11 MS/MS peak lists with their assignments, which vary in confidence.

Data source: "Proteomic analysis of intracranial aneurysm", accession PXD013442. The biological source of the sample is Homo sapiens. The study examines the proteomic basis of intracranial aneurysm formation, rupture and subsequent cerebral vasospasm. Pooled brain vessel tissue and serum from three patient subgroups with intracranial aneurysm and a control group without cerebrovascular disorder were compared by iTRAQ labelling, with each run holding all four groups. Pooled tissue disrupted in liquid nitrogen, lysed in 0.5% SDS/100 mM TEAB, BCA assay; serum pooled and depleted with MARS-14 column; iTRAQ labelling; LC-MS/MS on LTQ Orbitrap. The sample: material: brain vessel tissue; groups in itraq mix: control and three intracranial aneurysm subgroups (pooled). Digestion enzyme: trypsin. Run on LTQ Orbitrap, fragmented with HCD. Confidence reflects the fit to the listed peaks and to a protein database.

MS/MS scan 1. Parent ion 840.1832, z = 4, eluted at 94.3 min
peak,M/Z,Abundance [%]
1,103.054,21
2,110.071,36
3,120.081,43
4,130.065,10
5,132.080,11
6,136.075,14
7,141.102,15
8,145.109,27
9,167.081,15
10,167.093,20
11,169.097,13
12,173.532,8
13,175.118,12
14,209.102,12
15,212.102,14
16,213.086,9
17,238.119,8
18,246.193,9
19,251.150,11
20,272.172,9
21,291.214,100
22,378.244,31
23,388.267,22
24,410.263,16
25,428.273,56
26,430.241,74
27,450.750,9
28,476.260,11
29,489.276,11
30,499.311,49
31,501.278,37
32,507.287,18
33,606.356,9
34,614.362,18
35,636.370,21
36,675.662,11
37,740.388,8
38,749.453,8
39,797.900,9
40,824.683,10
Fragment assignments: 110.071 [Imm-H] | 145.109 [cleaved tag] | 209.102 [internal HA] | 212.102 [internal PN] | 251.150 [internal LH] | 291.214 [y1] | 410.263 [y2-18] | 428.273 [y2] | 430.241 [b3] | 476.260 [y7^2+] | 499.311 [y3] | 501.278 [b4] | 614.362 [b5] | 636.370 [y4] | 749.453 [y5]
First choice: [iTRAQ4plex]-VADALTNAVAH[Carbamidomethyl]VDDM[Oxidation]PNALSALSDLHAHK[iTRAQ4plex], probability 20%; or [iTRAQ4plex]-VADALTNAVAH[Carbamidomethyl]VDDMP[Oxidation]NALSALSDLHAHK[iTRAQ4plex], probability 10%

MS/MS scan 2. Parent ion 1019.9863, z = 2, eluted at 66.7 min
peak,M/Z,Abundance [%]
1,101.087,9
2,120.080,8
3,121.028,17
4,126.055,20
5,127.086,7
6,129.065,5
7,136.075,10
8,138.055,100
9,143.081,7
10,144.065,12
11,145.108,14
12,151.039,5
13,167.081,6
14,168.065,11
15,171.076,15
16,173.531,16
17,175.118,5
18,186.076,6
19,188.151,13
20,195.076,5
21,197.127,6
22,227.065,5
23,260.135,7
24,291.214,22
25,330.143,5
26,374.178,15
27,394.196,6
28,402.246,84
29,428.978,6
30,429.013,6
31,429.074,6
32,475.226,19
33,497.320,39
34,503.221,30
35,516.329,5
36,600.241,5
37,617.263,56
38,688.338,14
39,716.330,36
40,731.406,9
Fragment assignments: 136.075 [Imm-Y] | 145.108 [cleaved tag] | 260.135 [b1] | 291.214 [y1] | 374.178 [b2] | 402.246 [y2] | 475.226 [a3] | 497.320 [y3-18] | 503.221 [b3] | 600.241 [b4-17] | 617.263 [b4] | 688.338 [a5] | 716.330 [b5] | 731.406 [y5]
First choice: [iTRAQ4plex]-DNENVVNEYSSELE[Dehydrated]K[iTRAQ4plex], probability 85%
Modifications: an iTRAQ 4-plex tag on the N-terminus, dehydration on E14 and an iTRAQ 4-plex tag on K15 | Elemental formula: C81[13C]6H135N21[15N]2O33 | Calculated monoisotopic mass: 2037.9735 Da | Protein's organism: Homo sapiens

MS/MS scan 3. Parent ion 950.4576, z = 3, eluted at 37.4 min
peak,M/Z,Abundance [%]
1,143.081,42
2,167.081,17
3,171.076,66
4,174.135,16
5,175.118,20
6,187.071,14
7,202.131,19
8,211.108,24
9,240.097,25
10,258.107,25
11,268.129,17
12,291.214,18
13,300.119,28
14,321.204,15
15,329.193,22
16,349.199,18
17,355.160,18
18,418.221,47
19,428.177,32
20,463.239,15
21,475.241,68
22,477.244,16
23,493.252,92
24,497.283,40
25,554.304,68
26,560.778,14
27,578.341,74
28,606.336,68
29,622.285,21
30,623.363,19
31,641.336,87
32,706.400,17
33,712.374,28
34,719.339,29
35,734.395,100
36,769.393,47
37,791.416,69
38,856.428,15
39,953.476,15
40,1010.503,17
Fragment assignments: 143.081 [internal P[Oxidation]G-28] | 171.076 [internal P[Oxidation]G] | 174.135 [a1] | 175.118 [y1] | 187.071 [internal GE] | 202.131 [b1] | 211.108 [internal PP[Oxidation]] | 240.097 [internal EQ-18] | 258.107 [internal EQ] | 268.129 [internal GPP[Oxidation]] | 300.119 [internal P[Oxidation]GE] | 321.204 [a2] | 329.193 [y3] | 349.199 [b2] | 355.160 [internal PP[Oxidation]GS] | 418.221 [b3-18] | 428.177 [internal P[Oxidation]GEQ] | 475.241 [b4-18] | 477.244 [y11^2+] | 493.252 [b4] | 497.283 [y5] | 554.304 [y6] | 560.778 [y13-18^2+] | 578.341 [a5] | 606.336 [b5] | 641.336 [y7] | 706.400 [a6] | 712.374 [y8] | 719.339 [y16^2+] | 734.395 [b6] | 769.393 [y9] | 791.416 [b7] | 856.428 [y10] | 953.476 [y11] | 1010.503 [y12]
First choice: [iTRAQ4plex]-GFSGLQGPP[Oxidation]GPP[Oxidation]GSP[Oxidation]GEQGPSGASGPAGPR, probability 55%

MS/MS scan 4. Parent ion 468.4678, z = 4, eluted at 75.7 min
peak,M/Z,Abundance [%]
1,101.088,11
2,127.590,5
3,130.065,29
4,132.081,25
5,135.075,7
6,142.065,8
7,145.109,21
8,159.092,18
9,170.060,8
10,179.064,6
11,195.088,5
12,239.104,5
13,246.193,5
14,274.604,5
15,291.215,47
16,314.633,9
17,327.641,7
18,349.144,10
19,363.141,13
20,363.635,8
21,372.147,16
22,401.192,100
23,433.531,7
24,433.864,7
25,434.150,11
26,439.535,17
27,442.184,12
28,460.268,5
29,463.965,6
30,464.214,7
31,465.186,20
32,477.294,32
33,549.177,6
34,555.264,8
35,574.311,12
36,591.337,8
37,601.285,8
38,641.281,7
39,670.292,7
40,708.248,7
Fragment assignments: nothing assigned
First choice: unidentified

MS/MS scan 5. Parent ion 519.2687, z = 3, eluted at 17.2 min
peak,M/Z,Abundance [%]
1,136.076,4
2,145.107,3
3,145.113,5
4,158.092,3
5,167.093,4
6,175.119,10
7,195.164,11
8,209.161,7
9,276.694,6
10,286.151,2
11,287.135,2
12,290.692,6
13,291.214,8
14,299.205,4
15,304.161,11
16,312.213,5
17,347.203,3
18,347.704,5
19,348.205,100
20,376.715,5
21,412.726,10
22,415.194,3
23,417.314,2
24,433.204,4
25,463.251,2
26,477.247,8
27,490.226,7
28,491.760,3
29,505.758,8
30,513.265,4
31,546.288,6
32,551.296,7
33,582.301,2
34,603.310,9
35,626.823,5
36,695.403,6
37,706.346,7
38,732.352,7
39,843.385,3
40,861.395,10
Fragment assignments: 136.076 [Imm-Y] | 158.092 [y1-17] | 175.119 [y1] | 209.161 [b1^2+] | 286.151 [y2-18] | 287.135 [y2-17] | 290.692 [b2^2+] | 304.161 [y2] | 348.205 [b3^2+] | 412.726 [b4^2+] | 415.194 [y3-18] | 417.314 [b1] | 433.204 [y3] | 505.758 [b5^2+] | 513.265 [p-18^3+] | 546.288 [y4] | 626.823 [b7^2+] | 695.403 [b3] | 732.352 [y5] | 843.385 [y6-18] | 861.395 [y6]
First choice: [iTRAQ4plex]-K[iTRAQ4plex]YDEE[Carbamidomethyl]LEER, probability 55%; or [iTRAQ4plex]-K[iTRAQ4plex]YDEELE[Carbamidomethyl]ER, probability 20%

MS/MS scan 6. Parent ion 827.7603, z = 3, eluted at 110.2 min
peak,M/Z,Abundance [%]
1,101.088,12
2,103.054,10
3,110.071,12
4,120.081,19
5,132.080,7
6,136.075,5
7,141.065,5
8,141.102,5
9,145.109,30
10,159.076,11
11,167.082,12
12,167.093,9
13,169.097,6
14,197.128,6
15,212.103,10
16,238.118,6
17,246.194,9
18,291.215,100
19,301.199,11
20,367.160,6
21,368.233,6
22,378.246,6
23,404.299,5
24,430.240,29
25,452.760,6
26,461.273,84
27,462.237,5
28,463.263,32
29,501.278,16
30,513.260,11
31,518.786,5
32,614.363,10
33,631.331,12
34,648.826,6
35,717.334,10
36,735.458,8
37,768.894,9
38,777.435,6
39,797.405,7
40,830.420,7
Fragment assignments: 145.109 [cleaved tag] | 291.215 [y1] | 368.233 [y4^2+] | 452.760 [y5-17^2+] | 461.273 [y5^2+] | 463.263 [y3] | 513.260 [b4-18] | 518.786 [y6^2+] | 631.331 [internal DWK[iTRAQ4plex]G] | 648.826 [y8^2+] | 717.334 [b5] | 735.458 [y4] | 830.420 [b6]
First choice: [iTRAQ4plex]-MGPTE[Carbamidomethyl]LLIEMEDWK[iTRAQ4plex]GDK[iTRAQ4plex], probability 70%

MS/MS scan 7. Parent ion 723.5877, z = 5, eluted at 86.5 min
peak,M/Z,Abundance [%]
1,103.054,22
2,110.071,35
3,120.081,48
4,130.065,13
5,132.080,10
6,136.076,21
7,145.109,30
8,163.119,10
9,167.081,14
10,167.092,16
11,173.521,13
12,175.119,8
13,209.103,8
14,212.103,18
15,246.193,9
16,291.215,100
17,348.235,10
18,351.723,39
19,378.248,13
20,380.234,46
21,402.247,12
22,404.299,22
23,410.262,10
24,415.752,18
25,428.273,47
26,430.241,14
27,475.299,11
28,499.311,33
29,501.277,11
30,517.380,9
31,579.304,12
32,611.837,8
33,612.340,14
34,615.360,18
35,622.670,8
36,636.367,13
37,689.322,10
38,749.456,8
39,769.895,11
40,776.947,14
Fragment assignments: 110.071 [Imm-H] | 145.109 [cleaved tag] | 209.103 [internal AH] | 212.103 [internal PN] | 291.215 [y1] | 380.234 [b4^2+] | 410.262 [y2-18] | 415.752 [b5^2+] | 428.273 [y2] | 499.311 [y3] | 611.837 [y10^2+] | 615.360 [b9^2+] | 622.670 [b15^3+] | 636.367 [y4] | 749.456 [y5]
First choice: [iTRAQ4plex]-K[iTRAQ4plex]VAD[Carbamidomethyl]ALTNAVAHVDDMPNALSALSDLHAHK[iTRAQ4plex], probability 35%

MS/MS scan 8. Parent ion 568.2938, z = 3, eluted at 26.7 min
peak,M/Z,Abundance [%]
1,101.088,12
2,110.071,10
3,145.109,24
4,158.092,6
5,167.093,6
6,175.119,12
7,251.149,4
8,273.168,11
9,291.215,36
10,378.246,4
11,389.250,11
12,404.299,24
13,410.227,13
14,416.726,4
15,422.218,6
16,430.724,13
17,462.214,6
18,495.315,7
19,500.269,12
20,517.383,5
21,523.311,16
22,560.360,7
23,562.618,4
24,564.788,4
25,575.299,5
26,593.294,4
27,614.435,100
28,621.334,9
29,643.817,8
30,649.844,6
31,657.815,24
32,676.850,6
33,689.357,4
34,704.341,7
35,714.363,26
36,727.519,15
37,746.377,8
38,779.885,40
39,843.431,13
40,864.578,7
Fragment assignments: 145.109 [cleaved tag] | 158.092 [y1-17] | 175.119 [y1] | 389.250 [y3] | 422.218 [y8^2+] | 430.724 [b5^2+] | 462.214 [b2] | 500.269 [y9^2+] | 562.618 [p-17^3+] | 564.788 [y10^2+] | 575.299 [b3] | 593.294 [b9^2+] | 621.334 [y11^2+] | 657.815 [b10^2+] | 689.357 [y6] | 704.341 [b4] | 714.363 [b11^2+] | 746.377 [y7] | 843.431 [y8]
First choice: [iTRAQ4plex]-ME[Carbamidomethyl]LERPGGNEITR, probability 70%

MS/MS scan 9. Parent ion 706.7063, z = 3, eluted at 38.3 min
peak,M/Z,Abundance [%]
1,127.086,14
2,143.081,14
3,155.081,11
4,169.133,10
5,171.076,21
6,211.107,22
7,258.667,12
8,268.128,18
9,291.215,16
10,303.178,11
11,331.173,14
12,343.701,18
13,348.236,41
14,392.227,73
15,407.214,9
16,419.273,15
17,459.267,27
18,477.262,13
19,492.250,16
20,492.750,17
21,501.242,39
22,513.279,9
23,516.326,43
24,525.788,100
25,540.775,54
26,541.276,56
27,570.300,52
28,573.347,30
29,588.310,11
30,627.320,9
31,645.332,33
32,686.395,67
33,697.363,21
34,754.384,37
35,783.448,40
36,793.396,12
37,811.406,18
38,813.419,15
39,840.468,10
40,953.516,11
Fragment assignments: 127.086 [internal GP-28] | 143.081 [internal P[Oxidation]G-28] | 155.081 [internal GP] | 171.076 [internal P[Oxidation]G] | 211.107 [internal PP[Oxidation]] | 258.667 [y4^2+] | 268.128 [internal GPP[Oxidation]] | 291.215 [y1] | 303.178 [b2] | 343.701 [y6^2+] | 348.236 [y2] | 392.227 [y7^2+] | 419.273 [y3] | 477.262 [y9^2+] | 513.279 [b4] | 516.326 [y4] | 525.788 [y10^2+] | 570.300 [b5] | 573.347 [y5] | 686.395 [y6] | 754.384 [b7] | 783.448 [y7] | 793.396 [b8-18] | 811.406 [b8] | 840.468 [y8] | 953.516 [y9]
First choice: [iTRAQ4plex]-TGPP[Oxidation]GPSGISGPP[Oxidation]GPP[Oxidation]GPAGK[iTRAQ4plex], probability 70%

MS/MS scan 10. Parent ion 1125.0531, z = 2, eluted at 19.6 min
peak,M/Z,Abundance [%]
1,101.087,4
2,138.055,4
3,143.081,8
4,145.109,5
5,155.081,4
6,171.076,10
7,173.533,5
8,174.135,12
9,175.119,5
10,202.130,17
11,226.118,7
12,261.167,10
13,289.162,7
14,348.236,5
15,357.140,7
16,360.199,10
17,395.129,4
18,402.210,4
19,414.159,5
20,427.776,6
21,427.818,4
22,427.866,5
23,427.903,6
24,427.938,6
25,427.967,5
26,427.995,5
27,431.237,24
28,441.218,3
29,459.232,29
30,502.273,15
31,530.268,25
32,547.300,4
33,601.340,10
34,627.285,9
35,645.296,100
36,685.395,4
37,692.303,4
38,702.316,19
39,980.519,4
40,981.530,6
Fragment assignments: 143.081 [internal P[Oxidation]G-28] | 145.109 [cleaved tag] | 155.081 [internal GP] | 171.076 [internal P[Oxidation]G] | 174.135 [a1] | 175.119 [y1] | 202.130 [b1] | 226.118 [internal PQ] | 261.167 [a2] | 289.162 [b2] | 357.140 [internal P[Oxidation]GAD] | 360.199 [y3] | 402.210 [b3] | 414.159 [internal P[Oxidation]GADG] | 431.237 [y4] | 441.218 [b4-18] | 459.232 [b4] | 502.273 [a5] | 530.268 [b5] | 601.340 [y6] | 627.285 [b6-18] | 645.296 [b6] | 702.316 [b7] | 980.519 [y10]
First choice: [iTRAQ4plex]-GSP[Oxidation]GADGPAGAP[Oxidation]GTPGPQGIAGQR, probability 70%

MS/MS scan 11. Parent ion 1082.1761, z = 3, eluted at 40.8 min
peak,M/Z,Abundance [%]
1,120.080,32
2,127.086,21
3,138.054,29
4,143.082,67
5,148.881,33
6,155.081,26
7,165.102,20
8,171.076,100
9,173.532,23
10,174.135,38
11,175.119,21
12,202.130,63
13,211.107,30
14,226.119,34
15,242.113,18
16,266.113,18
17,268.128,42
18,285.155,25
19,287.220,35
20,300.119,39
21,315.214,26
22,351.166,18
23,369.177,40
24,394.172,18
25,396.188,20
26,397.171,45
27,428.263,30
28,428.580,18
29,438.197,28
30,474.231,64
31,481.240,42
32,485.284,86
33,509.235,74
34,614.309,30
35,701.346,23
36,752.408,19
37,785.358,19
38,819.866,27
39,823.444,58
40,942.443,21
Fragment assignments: 120.080 [Imm-F] | 165.102 [y3^2+] | 174.135 [a1] | 175.119 [y1] | 202.130 [b1] | 226.119 [internal PGA] | 242.113 [internal GAP[Oxidation]] | 268.128 [internal GP[Oxidation]P] | 287.220 [a2] | 300.119 [internal P[Oxidation]GE] | 315.214 [b2] | 396.188 [internal P[Oxidation]GPQ] | 397.171 [internal PP[Oxidation]GE] | 428.263 [b3] | 438.197 [internal P[Oxidation]GP[Oxidation]PG] | 485.284 [b4] | 509.235 [internal P[Oxidation]GP[Oxidation]PGA] | 614.309 [y6] | 701.346 [y7] | 752.408 [b7] | 823.444 [b8] | 942.443 [y10]
First choice: [iTRAQ4plex]-GLP[Oxidation]GP[Oxidation]PGAP[Oxidation]GPQGFQGPP[Oxidation]GEP[Oxidation]GEP[Oxidation]GASGPMGPR, probability 15%; or [iTRAQ4plex]-GLP[Oxidation]GPP[Oxidation]GAP[Oxidation]GPQGFQGP[Oxidation]P[Oxidation]GEPGEP[Oxidation]GASGPMGPR, probability 15%